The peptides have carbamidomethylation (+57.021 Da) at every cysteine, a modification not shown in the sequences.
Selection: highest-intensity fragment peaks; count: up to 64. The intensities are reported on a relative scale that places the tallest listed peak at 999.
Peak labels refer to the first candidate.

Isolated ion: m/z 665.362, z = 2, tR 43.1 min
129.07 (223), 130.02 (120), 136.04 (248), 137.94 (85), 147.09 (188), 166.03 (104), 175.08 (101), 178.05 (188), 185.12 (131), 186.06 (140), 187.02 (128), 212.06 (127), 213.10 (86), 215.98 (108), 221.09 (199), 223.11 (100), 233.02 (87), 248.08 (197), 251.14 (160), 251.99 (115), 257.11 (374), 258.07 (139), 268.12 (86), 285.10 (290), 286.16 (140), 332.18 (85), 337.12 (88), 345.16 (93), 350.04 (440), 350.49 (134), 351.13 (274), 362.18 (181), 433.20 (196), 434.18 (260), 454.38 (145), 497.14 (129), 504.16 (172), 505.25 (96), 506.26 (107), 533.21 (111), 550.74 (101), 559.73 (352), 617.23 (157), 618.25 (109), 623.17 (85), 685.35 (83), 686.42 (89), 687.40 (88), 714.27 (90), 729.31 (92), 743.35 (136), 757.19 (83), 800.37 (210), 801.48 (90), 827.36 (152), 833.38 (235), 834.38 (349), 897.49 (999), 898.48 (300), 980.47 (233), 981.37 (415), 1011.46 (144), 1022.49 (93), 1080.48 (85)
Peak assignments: 147.09 is y_1 +K, 248.08 is y_2 +T, 362.18 is y_3 +N, 433.20 is y_4 +A, 504.16 is y_5 +A, 617.23 is y_6 +I, 833.38 is y_8 +SE, 980.47 is y_9 +F, 559.73 is y_10^2 +H, 213.10 is b_2 +VL, 350.04 is b_3 +H, 497.14 is b_4 +F, 897.49 is b_8, 129.07 is y_1-18, 345.16 is y_3-17, 729.31 is y_7-17, 332.18 is b_3-18, 185.12 is a_2, 685.35 is a_6, 898.48 is b_8 iso1
Ranking:
1. VLHFSEIAANTK - high
Formula: C60H96N16O18
Calculated mass: 1328.7089 Da
Bonds covered: 9 of 11
Observed mass: 1328.709 Da
Order not fixed by the main ion series: V1-L2, S5-E6

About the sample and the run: Protein digestion was performed with trypsin. Fragmentation type: HCD. Expect fragment mass errors of up to 0.5 m/z.